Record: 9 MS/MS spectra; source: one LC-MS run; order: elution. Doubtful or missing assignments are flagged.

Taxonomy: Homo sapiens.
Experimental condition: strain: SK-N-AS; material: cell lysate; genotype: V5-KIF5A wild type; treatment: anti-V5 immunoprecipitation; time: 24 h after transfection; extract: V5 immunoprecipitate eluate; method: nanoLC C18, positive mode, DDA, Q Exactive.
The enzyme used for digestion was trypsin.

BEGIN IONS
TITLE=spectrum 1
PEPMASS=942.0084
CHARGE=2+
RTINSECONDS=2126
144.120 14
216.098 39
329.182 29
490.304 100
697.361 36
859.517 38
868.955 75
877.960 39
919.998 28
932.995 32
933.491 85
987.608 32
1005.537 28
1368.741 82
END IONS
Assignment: TNLSVHEDKNRVPFVK
Confidence in the match: probable, 90%
Modifications: none; Precursor error: -2.0 ppm; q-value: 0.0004; From protein: Kinesin heavy chain isoform 5A (KIF5A, Q12840); Species: Homo sapiens
Annotated peaks: 216.10 is b2, 329.18 is b3, 490.30 is y4, 697.36 is b12^2+, 859.52 is y7, 868.96 is b15^2+, 933.00 is prec-H2O^2+, 933.49 is prec-NH3^2+, 987.61 is y8, 1368.74 is y11

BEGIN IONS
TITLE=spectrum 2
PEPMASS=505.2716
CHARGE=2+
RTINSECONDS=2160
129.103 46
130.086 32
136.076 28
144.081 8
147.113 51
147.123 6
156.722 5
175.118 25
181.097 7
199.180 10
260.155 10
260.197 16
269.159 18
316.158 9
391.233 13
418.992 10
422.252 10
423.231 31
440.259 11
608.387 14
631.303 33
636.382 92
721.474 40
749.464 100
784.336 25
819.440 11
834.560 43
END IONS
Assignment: not identified

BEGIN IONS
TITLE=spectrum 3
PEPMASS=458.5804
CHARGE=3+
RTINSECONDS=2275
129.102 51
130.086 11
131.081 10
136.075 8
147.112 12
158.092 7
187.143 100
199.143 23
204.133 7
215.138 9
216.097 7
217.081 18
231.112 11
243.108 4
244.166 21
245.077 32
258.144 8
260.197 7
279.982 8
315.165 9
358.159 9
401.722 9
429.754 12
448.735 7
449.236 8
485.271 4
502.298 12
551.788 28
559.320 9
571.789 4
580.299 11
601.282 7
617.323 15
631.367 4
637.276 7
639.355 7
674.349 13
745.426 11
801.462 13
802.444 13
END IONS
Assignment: ETVEGLQDKLNK
Confidence in the match: uncertain, 60%
Annotated peaks: 129.10 is y1-H2O, 130.09 is y1-NH3, 131.08 is y2^2+, 147.11 is y1, 429.75 is y7^2+, 745.43 is y6

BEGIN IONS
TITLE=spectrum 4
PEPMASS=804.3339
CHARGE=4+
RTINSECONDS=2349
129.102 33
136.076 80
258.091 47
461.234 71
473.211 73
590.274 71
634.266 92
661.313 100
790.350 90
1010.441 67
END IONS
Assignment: ANM(+15.99)DNGNATDINDNRSDLPC(+57.02)GYEAEDQAK
Confidence in the match: uncertain, 60%
Annotated peaks: 129.10 is y1-H2O, 136.08 is imm Y, 258.09 is int. PC(+57.02), 461.23 is y4, 473.21 is int. DNRS, 590.27 is y5, 634.27 is y11^2+, 661.31 is y6, 790.35 is y7, 1010.44 is y9

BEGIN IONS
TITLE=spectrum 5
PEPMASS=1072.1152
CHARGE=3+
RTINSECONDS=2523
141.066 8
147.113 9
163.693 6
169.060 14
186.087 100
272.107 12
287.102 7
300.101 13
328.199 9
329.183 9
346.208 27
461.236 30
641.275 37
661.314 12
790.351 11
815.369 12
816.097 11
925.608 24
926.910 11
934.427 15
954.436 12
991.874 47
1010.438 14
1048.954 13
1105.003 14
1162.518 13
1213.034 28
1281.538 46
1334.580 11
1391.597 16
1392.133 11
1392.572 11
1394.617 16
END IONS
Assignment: ANM(+15.99)DNGNATDINDNRSDLPC(+57.02)GYEAEDQAK
Confidence in the match: probable, 90%
Modifications: oxidation on M3 and carbamidomethylation on C20; Precursor error: +0.8 ppm; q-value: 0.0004; From protein: Kinesin heavy chain isoform 5A (KIF5A, Q12840); Species: Homo sapiens
Annotated peaks: 147.11 is y1, 169.06 is b2-NH3, 186.09 is b2, 328.20 is y3-H2O, 329.18 is y3-NH3, 346.21 is y3, 461.24 is y4, 661.31 is y6, 790.35 is y7, 926.91 is y16^2+, 1010.44 is y9

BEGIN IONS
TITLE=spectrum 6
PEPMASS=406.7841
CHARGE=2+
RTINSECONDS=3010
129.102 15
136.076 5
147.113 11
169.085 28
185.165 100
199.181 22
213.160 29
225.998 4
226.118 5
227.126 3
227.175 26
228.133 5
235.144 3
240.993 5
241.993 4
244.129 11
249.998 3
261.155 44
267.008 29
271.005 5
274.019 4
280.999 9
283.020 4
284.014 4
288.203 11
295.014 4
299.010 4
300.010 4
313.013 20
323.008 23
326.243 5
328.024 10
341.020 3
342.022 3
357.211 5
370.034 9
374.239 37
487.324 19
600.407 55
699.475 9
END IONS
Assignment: LVLILNK
Confidence in the match: probable, 95%
Modifications: none; Precursor error: +0.6 ppm; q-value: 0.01
Annotated peaks: 129.10 is y1-H2O, 147.11 is y1, 185.17 is a2, 199.18 is int. LI-CO, 213.16 is b2, 227.18 is int. LI, 228.13 is int. LN, 244.13 is y2-NH3, 261.16 is y2, 326.24 is b3, 357.21 is y3-NH3, 374.24 is y3, 487.32 is y4, 600.41 is y5, 699.48 is y6

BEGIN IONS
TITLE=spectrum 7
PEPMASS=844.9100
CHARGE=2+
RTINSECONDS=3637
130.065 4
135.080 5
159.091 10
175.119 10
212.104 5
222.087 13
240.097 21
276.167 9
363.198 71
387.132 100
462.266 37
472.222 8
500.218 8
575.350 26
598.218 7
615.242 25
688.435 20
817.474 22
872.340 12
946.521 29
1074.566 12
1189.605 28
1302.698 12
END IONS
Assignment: (-17.03)-QQM(+15.99)LDQEELLVSTR
Confidence in the match: secure, 99%
Modifications: cyclisation to pyroglutamate on the N-terminus and oxidation on M3; Precursor error: -1.9 ppm; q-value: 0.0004; From protein: Kinesin heavy chain isoform 5A (KIF5A, Q12840); Species: Homo sapiens
Annotated peaks: 175.12 is y1, 212.10 is a2, 222.09 is b2-H2O, 240.10 is b2, 276.17 is y2, 363.20 is y3, 387.13 is b3, 462.27 is y4, 472.22 is a4, 500.22 is b4, 575.35 is y5, 598.22 is b5-NH3, 615.24 is b5, 688.44 is y6, 817.47 is y7, 872.34 is b7, 946.52 is y8, 1074.57 is y9, 1189.61 is y10, 1302.70 is y11

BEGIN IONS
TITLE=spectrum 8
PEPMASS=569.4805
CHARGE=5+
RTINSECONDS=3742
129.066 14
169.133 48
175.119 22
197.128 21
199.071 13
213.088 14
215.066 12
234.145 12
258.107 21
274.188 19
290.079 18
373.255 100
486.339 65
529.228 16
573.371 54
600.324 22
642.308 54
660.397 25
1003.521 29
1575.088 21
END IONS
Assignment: LAGEEAALGAELC(+57.02)EETPVNDNSSIVVR
Confidence in the match: probable, 90%
Modifications: carbamidomethylation on C13; Precursor error: +0.2 ppm; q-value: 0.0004; From protein: Kinesin heavy chain isoform 5A (KIF5A, Q12840); Species: Homo sapiens
Annotated peaks: 129.07 is int. AG, 169.13 is int. PV-CO, 175.12 is y1, 197.13 is int. PV, 258.11 is int. AGE, 274.19 is y2, 290.08 is int. C(+57.02)E, 373.26 is y3, 486.34 is y4, 573.37 is y5, 600.32 is y11^2+, 642.31 is b7, 660.40 is y6, 1003.52 is y9

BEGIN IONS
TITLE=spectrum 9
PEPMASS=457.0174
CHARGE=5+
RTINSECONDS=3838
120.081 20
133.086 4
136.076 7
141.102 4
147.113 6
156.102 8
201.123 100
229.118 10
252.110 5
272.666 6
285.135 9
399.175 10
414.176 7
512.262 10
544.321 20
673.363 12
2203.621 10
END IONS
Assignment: DIFNHIYSM(+15.99)DENLEFHIK
Confidence in the match: uncertain, 60%
Annotated peaks: 120.08 is imm F, 136.08 is imm Y, 147.11 is y1, 201.12 is a2, 229.12 is b2, 252.11 is int. NH, 272.67 is y4^2+, 285.14 is int. FH, 399.18 is int. FNH, 414.18 is int. EFH, 512.26 is int. IFNH, 544.32 is y4, 673.36 is y5